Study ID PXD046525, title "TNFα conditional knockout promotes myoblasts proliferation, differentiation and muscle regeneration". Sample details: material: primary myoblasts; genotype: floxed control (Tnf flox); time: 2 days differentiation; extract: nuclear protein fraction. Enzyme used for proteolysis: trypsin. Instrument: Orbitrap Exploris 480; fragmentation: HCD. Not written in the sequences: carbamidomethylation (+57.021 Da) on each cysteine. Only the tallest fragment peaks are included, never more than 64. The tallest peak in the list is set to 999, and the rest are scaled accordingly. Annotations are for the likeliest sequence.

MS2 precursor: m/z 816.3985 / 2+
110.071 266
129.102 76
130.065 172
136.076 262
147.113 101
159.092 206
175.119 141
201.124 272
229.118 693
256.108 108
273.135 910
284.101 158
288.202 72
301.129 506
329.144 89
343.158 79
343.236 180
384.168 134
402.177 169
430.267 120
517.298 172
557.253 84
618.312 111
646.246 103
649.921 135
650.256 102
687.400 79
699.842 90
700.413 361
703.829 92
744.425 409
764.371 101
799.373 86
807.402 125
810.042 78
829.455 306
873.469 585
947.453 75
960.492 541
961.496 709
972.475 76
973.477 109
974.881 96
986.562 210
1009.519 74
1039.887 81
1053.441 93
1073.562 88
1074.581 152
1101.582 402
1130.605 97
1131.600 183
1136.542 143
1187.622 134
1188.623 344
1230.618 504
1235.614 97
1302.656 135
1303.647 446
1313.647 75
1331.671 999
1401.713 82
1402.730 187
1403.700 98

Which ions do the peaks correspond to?
129.102 is y1-H2O, 147.113 is y1, 159.092 is immonium W, 201.124 is internal-IS, 273.135 is a2, 284.101 is b2-NH3, 301.129 is b2, 343.236 is y3, 384.168 is b3-H2O, 402.177 is b3, 430.267 is y4, 517.298 is y5, 646.246 is b5, 687.400 is y7, 744.425 is y8, 807.402 is precursor-H2O 2+, 873.469 is y9, 1101.582 is y11, 1230.618 is y12, 1313.647 is y13-H2O, 1331.671 is y13

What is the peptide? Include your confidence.
NWTEDIEGGISSPVK
Est. probability: 0.99
Likely also present: VEVDGGIMEGGGQILR/2 at m/z 815.42, with 175.119 is y1, 229.118 is b2, 288.202 is y2, 557.253 is b6, 700.413 is y7, 829.455 is y8, 960.492 is y9, 1130.605 is y11, 1187.622 is y12, 1302.656 is y13, 1401.713 is y14